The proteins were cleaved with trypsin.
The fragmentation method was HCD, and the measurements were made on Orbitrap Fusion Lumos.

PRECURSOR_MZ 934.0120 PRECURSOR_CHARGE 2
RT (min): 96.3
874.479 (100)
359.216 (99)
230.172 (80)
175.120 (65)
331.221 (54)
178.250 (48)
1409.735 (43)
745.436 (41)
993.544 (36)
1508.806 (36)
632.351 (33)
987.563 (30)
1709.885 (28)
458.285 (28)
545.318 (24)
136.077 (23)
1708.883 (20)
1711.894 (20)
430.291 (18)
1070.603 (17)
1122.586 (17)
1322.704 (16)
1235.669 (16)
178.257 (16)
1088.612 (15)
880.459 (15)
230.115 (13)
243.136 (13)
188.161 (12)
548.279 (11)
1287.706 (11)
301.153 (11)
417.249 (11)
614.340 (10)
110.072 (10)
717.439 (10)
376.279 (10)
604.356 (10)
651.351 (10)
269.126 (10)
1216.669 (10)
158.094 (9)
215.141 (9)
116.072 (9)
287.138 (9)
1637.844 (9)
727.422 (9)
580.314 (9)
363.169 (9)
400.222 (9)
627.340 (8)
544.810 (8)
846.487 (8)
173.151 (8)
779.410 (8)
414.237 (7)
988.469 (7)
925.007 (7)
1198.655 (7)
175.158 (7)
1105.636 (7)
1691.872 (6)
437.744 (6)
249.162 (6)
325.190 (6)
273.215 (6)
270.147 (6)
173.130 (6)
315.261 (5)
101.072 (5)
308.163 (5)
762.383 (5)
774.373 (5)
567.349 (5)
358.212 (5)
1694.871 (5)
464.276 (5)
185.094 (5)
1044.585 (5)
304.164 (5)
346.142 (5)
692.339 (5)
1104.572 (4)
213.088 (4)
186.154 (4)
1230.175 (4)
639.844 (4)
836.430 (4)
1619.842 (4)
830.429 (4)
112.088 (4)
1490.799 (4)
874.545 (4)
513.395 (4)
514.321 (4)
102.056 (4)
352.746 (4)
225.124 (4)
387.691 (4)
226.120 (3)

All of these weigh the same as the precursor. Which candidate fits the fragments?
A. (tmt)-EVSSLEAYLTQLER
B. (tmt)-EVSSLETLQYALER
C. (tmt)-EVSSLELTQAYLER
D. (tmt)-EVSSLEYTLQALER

Best fit: C
Compare the matched b and y ions: 15 for A, 19 for B, 23 for C and 15 for D.

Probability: 0.99
Interpreted peaks:
mz,ion
874.479,b6
359.216,b1
230.172,intact tag
175.120,y1
331.221,a1
1409.735,y12
745.436,b5
993.544,y8
1508.806,y13
632.351,b4
987.563,b7
458.285,b2
545.318,b3
136.077,imm(Y)
430.291,a2
1070.603,b8-H2O
1122.586,y9
1322.704,y11
1235.669,y10
1088.612,b8
880.459,y7
230.115,int(TQ)
243.136,int(LE)
1287.706,b10
301.153,int(TQA)
417.249,y3
614.340,b4-H2O
717.439,a5
604.356,a4
651.351,y5
1216.669,b9
158.094,y1-NH3
215.141,int(LT)
287.138,y2-NH3
727.422,b5-H2O
580.314,y4
363.169,int(QAY)
400.222,y3-NH3
846.487,a6
779.410,y6
414.237,int(LTQA)
925.007,precursor-H2O²⁺
1198.655,b9-H2O
101.072,imm(Q)
762.383,y6-NH3
304.164,y2
1104.572,y9-H2O
112.088,imm(R-NH3)
1490.799,y13-H2O
102.056,imm(E)
225.124,int(LE-H2O)